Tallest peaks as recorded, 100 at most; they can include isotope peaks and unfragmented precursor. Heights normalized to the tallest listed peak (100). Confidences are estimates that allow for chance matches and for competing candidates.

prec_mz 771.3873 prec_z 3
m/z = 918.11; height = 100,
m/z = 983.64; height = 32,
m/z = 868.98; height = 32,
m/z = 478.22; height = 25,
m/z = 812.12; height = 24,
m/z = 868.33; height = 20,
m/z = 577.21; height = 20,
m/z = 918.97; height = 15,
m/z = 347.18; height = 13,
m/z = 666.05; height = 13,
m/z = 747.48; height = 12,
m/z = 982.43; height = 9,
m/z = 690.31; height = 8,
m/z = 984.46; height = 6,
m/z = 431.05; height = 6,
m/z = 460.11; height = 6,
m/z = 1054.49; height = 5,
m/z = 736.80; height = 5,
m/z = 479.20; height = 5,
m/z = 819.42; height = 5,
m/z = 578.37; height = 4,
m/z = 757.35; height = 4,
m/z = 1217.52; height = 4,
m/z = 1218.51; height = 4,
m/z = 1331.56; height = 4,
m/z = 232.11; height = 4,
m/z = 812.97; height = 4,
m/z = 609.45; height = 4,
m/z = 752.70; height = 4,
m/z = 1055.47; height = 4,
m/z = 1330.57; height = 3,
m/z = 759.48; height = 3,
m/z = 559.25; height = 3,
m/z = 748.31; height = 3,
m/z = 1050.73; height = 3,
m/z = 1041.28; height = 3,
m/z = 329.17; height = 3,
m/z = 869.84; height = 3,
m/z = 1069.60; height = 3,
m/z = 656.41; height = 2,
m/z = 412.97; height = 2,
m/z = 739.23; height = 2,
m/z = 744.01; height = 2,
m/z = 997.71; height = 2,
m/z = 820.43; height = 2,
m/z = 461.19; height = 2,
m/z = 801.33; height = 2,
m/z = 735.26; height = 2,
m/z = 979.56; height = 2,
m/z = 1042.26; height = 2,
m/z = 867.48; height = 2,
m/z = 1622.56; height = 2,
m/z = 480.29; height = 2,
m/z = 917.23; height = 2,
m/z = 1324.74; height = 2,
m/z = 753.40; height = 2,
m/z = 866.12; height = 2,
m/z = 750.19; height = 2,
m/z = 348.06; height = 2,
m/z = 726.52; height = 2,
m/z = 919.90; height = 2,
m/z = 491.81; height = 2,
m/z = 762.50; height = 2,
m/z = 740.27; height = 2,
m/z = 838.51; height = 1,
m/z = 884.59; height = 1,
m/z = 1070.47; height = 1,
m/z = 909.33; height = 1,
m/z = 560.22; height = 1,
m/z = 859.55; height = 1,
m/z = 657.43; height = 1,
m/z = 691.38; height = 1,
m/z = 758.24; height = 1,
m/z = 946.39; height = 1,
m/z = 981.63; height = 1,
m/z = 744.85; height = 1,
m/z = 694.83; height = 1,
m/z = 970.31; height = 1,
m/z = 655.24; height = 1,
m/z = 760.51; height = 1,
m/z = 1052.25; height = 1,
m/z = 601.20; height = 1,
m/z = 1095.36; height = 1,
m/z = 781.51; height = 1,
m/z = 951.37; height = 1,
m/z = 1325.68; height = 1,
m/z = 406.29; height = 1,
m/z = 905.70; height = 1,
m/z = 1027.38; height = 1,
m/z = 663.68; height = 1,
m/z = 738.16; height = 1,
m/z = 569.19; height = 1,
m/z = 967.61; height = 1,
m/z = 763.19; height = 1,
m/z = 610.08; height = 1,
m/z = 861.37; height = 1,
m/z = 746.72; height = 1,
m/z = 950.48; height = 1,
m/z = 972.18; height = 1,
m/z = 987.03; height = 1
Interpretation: VIAQDETPSLYLYELVMDGR
Match probability: 0.99
Alternatives: none
Molecular formula: C103H162N24O34S; Intensity explained: 67%; Bonds covered: 13 of 19; Stretches of unproven order: V1-I2, A3-E6, P8-L10
Fragment matches: 232.11 [y2], 347.18 [y3], 478.22 [y4], 577.21 [y5], 690.31 [y6], 819.42 [y7], 982.43 [y8], 1050.73 [y18++], 656.41 [b6], 757.35 [b7], 1054.49 [b10], 1217.52 [b11], 609.45 [b11++], 1330.57 [b12], 666.05 [b12++], 747.48 [b13++], 812.12 [b14++], 868.33 [b15++], 918.11 [b16++], 983.64 [b17++], 1069.60 [b19++], 329.17 [y3-H2O], 460.11 [y4-H2O], 559.25 [y5-H2O], 801.33 [y7-H2O], 479.20 [y4 isotope], 560.22 [y5-H2O isotope], 578.37 [y5 isotope], 657.43 [b6 isotope], 691.38 [y6 isotope], 758.24 [b7 isotope], 820.43 [y7 isotope], 1055.47 [b10 isotope]

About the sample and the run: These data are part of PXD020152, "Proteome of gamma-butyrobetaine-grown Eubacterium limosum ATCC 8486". Taxonomy: Eubacterium limosum. Sample conditions: strain: ATCC 8486; genome: CP019962.1; material: cells; treatment: gamma-butyrobetaine as growth substrate; dose: 50 mM; medium: defined anaerobic low salt medium. Digestion: trypsin. Instrument = Orbitrap Fusion. Low-resolution MS/MS; allow 0.5 m/z on fragment masses.